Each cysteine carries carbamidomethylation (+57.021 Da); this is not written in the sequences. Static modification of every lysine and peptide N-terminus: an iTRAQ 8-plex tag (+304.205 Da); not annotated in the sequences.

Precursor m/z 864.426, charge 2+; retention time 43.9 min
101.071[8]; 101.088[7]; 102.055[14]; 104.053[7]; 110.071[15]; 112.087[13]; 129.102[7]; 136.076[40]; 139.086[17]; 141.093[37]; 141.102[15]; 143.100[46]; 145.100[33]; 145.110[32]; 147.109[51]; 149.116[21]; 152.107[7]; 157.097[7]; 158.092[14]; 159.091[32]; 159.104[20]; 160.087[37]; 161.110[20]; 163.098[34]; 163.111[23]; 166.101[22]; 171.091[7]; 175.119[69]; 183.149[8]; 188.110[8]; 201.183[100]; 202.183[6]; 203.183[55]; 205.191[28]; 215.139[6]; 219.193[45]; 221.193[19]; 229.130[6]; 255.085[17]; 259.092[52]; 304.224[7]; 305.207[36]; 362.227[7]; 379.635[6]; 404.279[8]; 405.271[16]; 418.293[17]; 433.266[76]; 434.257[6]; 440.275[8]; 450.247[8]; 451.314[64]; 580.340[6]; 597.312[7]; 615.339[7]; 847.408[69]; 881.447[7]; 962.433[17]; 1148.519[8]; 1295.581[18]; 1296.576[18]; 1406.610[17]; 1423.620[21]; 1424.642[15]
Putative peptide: QFWDSYFGFAR
Reliability: almost certain
Formula: C77[13C]7H110N19[15N]O20; Explained intensity: 29%; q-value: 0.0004; Protein match: Thylakoid-associated protein (MAE_21600, B0JFX7); Protein positions: 72-82; Protein's organism: Microcystis aeruginosa; Order not fixed by the main ion series: S5-Y6, G8-A10
Identified fragments: imm. Q 101.071, imm. R-NH3 112.087, imm. Y 136.076, y1-NH3 158.092, imm. W 159.091, y1 175.119, y2-NH3 229.130, a1 405.271, b1 433.266, y4 450.247, b2 580.340, y5 597.312, y7 847.408, b4 881.447, y8 962.433, y9 1148.519, y10 1295.581, y10 iso1 1296.576

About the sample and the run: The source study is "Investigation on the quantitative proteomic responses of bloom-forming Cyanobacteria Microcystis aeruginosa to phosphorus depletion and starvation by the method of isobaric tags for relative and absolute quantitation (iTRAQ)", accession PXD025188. Sample source (organism): Microcystis aeruginosa. The sample: strain: FACHB-905; material: cells; medium: BG-11 with varied phosphorus; time: 7 days; mixed conditions: phosphorus 5.4 mg/L (2 replicates), 0.054 mg/L (3 replicates), 0 mg/L (3 replicates); fraction: SCX fraction 5. enzyme=trypsin. Measured on Q Exactive HF (HCD).